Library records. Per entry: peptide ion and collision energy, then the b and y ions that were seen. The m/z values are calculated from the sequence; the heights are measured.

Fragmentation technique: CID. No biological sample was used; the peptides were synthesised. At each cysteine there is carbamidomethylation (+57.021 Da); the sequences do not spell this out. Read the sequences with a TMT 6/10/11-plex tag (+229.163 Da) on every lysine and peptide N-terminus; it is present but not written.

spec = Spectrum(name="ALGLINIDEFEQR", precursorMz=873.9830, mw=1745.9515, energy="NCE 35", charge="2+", peaks=[(301.207, 250, "b1"), (303.178, 250, "y2"), (414.291, 280, "b2"), (432.220, 30, "y3"), (471.313, 400, "b3"), (525.746, 30, "y8²⁺"), (579.289, 290, "y4"), (582.288, 20, "y9²⁺"), (584.397, 519, "b4"), (638.830, 40, "y10²⁺"), (667.341, 20, "y11²⁺"), (697.481, 380, "b5"), (708.331, 999, "y5"), (723.883, 50, "y12²⁺"), (811.524, 410, "b6"), (823.358, 200, "y6"), (924.608, 170, "b7"), (936.442, 100, "y7"), (1039.635, 659, "b8"), (1050.485, 300, "y8"), (1163.569, 180, "y9"), (1168.677, 180, "b9"), (1276.653, 50, "y10"), (1315.746, 50, "b10"), (1333.675, 150, "y11"), (1444.788, 80, "b11"), (1446.759, 280, "y12"), (1572.847, 40, "b12")])

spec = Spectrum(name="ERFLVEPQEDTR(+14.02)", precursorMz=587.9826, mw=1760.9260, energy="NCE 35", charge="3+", peaks=[(189.135, 20, "y1"), (290.182, 470, "y2"), (380.185, 20, "y6²⁺"), (388.237, 20, "b4²⁺"), (437.771, 30, "b5²⁺"), (502.292, 130, "b6²⁺"), (534.252, 10, "y4"), (550.819, 20, "b7²⁺"), (614.848, 20, "b8²⁺"), (679.369, 30, "b9²⁺"), (736.883, 999, "b10²⁺"), (759.363, 90, "y6"), (787.407, 30, "b11²⁺"), (874.535, 20, "b5"), (987.474, 10, "y8"), (1003.577, 50, "b6")])

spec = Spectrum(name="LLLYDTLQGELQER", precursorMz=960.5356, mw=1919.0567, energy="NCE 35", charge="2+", peaks=[(343.254, 260, "b1"), (432.220, 30, "y3"), (456.338, 400, "b2"), (545.304, 190, "y4"), (569.422, 430, "b3"), (674.347, 40, "y5"), (731.368, 240, "y6"), (732.486, 240, "b4"), (847.513, 919, "b5"), (859.427, 140, "y7"), (948.560, 80, "b6"), (972.511, 100, "y8"), (1061.644, 150, "b7"), (1073.559, 999, "y9"), (1188.585, 340, "y10"), (1189.703, 320, "b8"), (1246.724, 40, "b9"), (1351.649, 519, "y11"), (1375.767, 180, "b10"), (1464.733, 330, "y12"), (1488.851, 50, "b11"), (1577.817, 270, "y13"), (1616.910, 30, "b12"), (1745.952, 80, "b13")])

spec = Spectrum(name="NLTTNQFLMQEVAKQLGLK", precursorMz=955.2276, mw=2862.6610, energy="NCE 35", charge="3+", peaks=[(344.213, 203, "b1"), (376.276, 491, "y1"), (457.297, 220, "b2"), (489.360, 152, "y2"), (546.381, 474, "y3"), (558.345, 203, "b3"), (572.895, 152, "y6²⁺"), (608.413, 237, "y7²⁺"), (657.947, 288, "y8²⁺"), (659.465, 508, "y4"), (722.469, 152, "y9²⁺"), (773.435, 271, "b5"), (786.498, 186, "y10²⁺"), (787.524, 474, "y5"), (852.018, 372, "y11²⁺"), (901.494, 508, "b6"), (908.560, 339, "y12²⁺"), (982.094, 102, "y13²⁺"), (1039.079, 728, "b14²⁺"), (1046.124, 152, "y14²⁺"), (1048.562, 356, "b7"), (1103.145, 999, "y15²⁺"), (1144.782, 356, "y6"), (1153.669, 305, "y16²⁺"), (1159.651, 576, "b16²⁺"), (1161.646, 406, "b8"), (1188.161, 423, "b17²⁺"), (1204.193, 576, "y17²⁺"), (1215.819, 356, "y7"), (1244.703, 457, "b18²⁺"), (1260.735, 356, "y18²⁺"), (1292.687, 203, "b9"), (1314.887, 152, "y8"), (1420.746, 119, "b10"), (1443.930, 119, "y9"), (1549.788, 119, "b11"), (1571.989, 51, "y10"), (1648.857, 68, "b12"), (1703.029, 68, "y11"), (1719.894, 85, "b13")])

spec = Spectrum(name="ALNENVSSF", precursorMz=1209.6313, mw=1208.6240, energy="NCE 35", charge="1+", peaks=[(414.291, 100, "b2"), (528.334, 180, "b3"), (657.377, 380, "b4"), (771.420, 959, "b5"), (870.488, 999, "b6"), (909.431, 20, "y8"), (957.520, 539, "b7"), (1044.552, 390, "b8")])

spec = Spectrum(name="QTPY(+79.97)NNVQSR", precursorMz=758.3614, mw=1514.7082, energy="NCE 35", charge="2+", peaks=[(262.151, 50, "y2"), (358.229, 440, "b1"), (359.186, 50, "y6²⁺"), (390.210, 60, "y3"), (459.276, 539, "b2"), (489.278, 70, "y4"), (529.227, 50, "y8²⁺"), (556.329, 20, "b3"), (579.751, 20, "y9²⁺"), (603.321, 80, "y5"), (717.364, 230, "y6"), (799.359, 20, "b4"), (913.402, 30, "b5"), (960.393, 80, "y7"), (1027.445, 70, "b6"), (1057.446, 999, "y8"), (1126.513, 150, "b7"), (1158.494, 380, "y9"), (1254.572, 110, "b8"), (1341.604, 80, "b9")])

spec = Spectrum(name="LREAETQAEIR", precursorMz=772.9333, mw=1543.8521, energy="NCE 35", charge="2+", peaks=[(288.203, 440, "y2"), (343.254, 30, "b1"), (417.246, 20, "y3"), (465.266, 10, "b6²⁺"), (488.283, 20, "y4"), (499.355, 100, "b2"), (529.296, 40, "b7²⁺"), (564.814, 50, "b8²⁺"), (601.810, 30, "y10²⁺"), (616.341, 30, "y5"), (628.398, 80, "b3"), (629.335, 410, "b9²⁺"), (685.878, 300, "b10²⁺"), (699.435, 70, "b4"), (717.389, 410, "y6"), (828.478, 320, "b5"), (846.432, 40, "y7"), (917.469, 140, "y8"), (929.525, 10, "b6"), (1046.511, 170, "y9"), (1057.584, 60, "b7"), (1128.621, 90, "b8"), (1257.664, 999, "b9"), (1370.748, 220, "b10")])

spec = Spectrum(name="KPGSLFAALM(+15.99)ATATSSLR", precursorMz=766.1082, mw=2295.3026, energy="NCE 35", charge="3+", peaks=[(375.235, 38, "y3"), (414.771, 77, "b4²⁺"), (462.267, 77, "y4"), (471.313, 115, "b5²⁺"), (544.847, 269, "b6²⁺"), (563.315, 154, "y5"), (580.366, 346, "b7²⁺"), (587.428, 115, "b1"), (604.819, 38, "y12²⁺"), (615.884, 999, "b8²⁺"), (634.352, 192, "y6"), (672.426, 500, "b9²⁺"), (684.481, 38, "b2"), (734.895, 154, "y14²⁺"), (735.400, 384, "y7"), (741.502, 115, "b3"), (781.462, 230, "b11²⁺"), (806.437, 346, "y8"), (831.986, 115, "b12²⁺"), (867.505, 115, "b13²⁺"), (918.029, 38, "b14²⁺"), (941.618, 38, "b5"), (953.472, 230, "y9"), (961.545, 77, "b15²⁺"), (1005.061, 38, "b16²⁺"), (1061.603, 77, "b17²⁺"), (1066.556, 115, "y10"), (1088.687, 38, "b6"), (1137.593, 77, "y11"), (1159.724, 38, "b7"), (1208.630, 38, "y12"), (1230.761, 38, "b8")])

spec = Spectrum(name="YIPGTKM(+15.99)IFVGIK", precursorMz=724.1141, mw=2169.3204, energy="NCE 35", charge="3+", peaks=[(376.276, 380, "y1"), (393.234, 420, "b1"), (489.360, 110, "y2"), (506.318, 619, "b2"), (546.381, 500, "y3"), (559.852, 170, "b6²⁺"), (603.370, 60, "b3"), (633.370, 280, "b7²⁺"), (645.450, 240, "y4"), (660.392, 120, "b4"), (689.912, 300, "b8²⁺"), (705.451, 390, "y8²⁺"), (755.975, 40, "y9²⁺"), (761.440, 70, "b5"), (763.446, 390, "b9²⁺"), (784.486, 110, "y10²⁺"), (792.518, 250, "y5"), (812.980, 350, "b10²⁺"), (833.012, 999, "y11²⁺"), (841.491, 200, "b11²⁺"), (889.554, 290, "y12²⁺"), (898.033, 130, "b12²⁺"), (905.602, 110, "y6"), (1052.638, 30, "y7"), (1118.697, 10, "b6"), (1510.943, 10, "y9")])

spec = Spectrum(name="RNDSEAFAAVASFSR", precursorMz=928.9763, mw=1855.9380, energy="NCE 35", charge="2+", peaks=[(369.201, 62, "y7²⁺"), (386.271, 125, "b1"), (478.253, 21, "y9²⁺"), (496.251, 62, "y4"), (500.314, 125, "b2"), (513.772, 42, "y10²⁺"), (525.264, 42, "b7²⁺"), (560.783, 42, "b8²⁺"), (567.289, 42, "y5"), (578.293, 21, "y11²⁺"), (596.301, 166, "b9²⁺"), (615.341, 728, "b3"), (645.836, 166, "b10²⁺"), (666.357, 62, "y6"), (679.323, 42, "y13²⁺"), (681.354, 146, "b11²⁺"), (702.373, 125, "b4"), (724.870, 146, "b12²⁺"), (736.344, 62, "y14²⁺"), (737.394, 83, "y7"), (798.404, 146, "b13²⁺"), (808.431, 125, "y8"), (831.416, 250, "b5"), (841.920, 270, "b14²⁺"), (902.453, 166, "b6"), (955.500, 62, "y9"), (1026.537, 416, "y10"), (1049.521, 42, "b7"), (1120.558, 62, "b8"), (1155.579, 83, "y11"), (1191.596, 83, "b9"), (1242.611, 999, "y12"), (1290.664, 83, "b10"), (1357.638, 125, "y13"), (1361.701, 83, "b11"), (1448.733, 21, "b12"), (1471.681, 166, "y14"), (1682.834, 125, "b14")])